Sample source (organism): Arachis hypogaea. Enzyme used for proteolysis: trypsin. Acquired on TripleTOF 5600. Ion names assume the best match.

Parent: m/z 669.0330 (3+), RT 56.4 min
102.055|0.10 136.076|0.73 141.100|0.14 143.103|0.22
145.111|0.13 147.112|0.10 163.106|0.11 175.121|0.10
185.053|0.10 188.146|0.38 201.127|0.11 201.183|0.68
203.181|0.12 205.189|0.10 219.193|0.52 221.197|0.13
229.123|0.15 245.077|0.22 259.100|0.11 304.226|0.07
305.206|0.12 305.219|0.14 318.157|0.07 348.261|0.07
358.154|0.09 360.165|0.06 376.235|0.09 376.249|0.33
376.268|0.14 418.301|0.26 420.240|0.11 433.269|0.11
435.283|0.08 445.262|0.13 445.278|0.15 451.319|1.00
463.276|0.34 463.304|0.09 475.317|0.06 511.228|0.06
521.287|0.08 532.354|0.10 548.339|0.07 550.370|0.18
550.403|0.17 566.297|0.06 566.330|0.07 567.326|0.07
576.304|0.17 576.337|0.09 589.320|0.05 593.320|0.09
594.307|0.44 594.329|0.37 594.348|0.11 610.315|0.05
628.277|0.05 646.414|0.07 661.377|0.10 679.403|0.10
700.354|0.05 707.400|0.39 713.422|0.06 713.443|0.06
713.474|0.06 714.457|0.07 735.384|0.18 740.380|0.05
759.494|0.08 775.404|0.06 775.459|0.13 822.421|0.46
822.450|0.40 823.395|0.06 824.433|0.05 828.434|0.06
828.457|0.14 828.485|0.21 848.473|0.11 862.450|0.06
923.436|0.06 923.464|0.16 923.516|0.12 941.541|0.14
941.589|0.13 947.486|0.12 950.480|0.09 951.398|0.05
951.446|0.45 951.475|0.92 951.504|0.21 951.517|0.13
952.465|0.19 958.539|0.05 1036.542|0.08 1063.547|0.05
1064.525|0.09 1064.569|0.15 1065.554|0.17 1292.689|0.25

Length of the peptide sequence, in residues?
A total of 12 residues.

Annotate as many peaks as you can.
{"451.319": "y1 +K(+304.21)", "713.443": "y3 +YV", "828.485": "y4 +D", "376.249": "b1 +(+304.21)-A", "463.276": "b2 +S", "594.329": "b3 +M", "707.400": "b4 +L", "822.421": "b5 +D", "951.475": "b6 +E", "1064.569": "b7 +I", "1292.689": "b9 +ID", "445.278": "b2-H2O", "576.304": "b3-H2O", "348.261": "a1", "435.283": "a2", "566.330": "a3", "102.055": "imm(E)", "136.076": "imm(Y)"}

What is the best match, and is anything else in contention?
(+304.21)-ASMLDEIIDYVK(+304.21), confident

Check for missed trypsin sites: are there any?
Count: 0.

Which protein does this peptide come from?
BHLH domain-containing protein (Ahy_B01g055206, A0A445AVM4), residues 270 to 281; number of other genes with the same peptide: 1.

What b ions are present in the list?
b1, b2, b3, b4, b5, b6, b7 and b9.